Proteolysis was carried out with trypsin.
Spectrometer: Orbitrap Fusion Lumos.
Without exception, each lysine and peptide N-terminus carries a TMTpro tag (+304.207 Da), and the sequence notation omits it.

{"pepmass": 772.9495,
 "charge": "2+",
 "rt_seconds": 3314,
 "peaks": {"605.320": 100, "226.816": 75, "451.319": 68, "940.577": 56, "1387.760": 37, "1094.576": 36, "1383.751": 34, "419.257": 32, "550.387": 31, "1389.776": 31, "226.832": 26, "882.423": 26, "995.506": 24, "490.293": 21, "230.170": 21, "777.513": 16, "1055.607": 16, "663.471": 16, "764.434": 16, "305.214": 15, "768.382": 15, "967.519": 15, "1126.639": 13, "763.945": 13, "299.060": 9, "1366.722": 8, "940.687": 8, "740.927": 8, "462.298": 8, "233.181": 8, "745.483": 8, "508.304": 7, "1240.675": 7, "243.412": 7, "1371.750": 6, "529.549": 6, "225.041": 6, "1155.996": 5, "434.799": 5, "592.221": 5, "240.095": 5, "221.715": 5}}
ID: NAN[+0.9840]YNIVK
Confidence in the match: 99%
Chemical formula: C57[13C]14H115N13[15N]4O20; Calculated mass: 1543.8855 Da; Mass error: -0.7 ppm; Bonds covered: 7 of 7; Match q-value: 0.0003; Source protein: Peptide methionine sulfoxide reductase MsrA (msrA, Q6MP12); Location: 73-80; Species: Bdellovibrio bacteriovorus; Observed mass: 1543.884 Da
Fragment matches: cleaved tag at 305.214; b1+ at 419.257; y1+ at 451.319; a2+ at 462.298; b2+ at 490.293; y2+ at 550.387; b3+ at 605.320; y3+ at 663.471; precursor-H2O++ at 763.945; precursor-NH3++ at 764.434; b4+ at 768.382; y4+ at 777.513; b5+ at 882.423; y5+ at 940.577; a6+ at 967.519; b6+ at 995.506; y6+ at 1055.607; b7+ at 1094.576; y7+ at 1126.639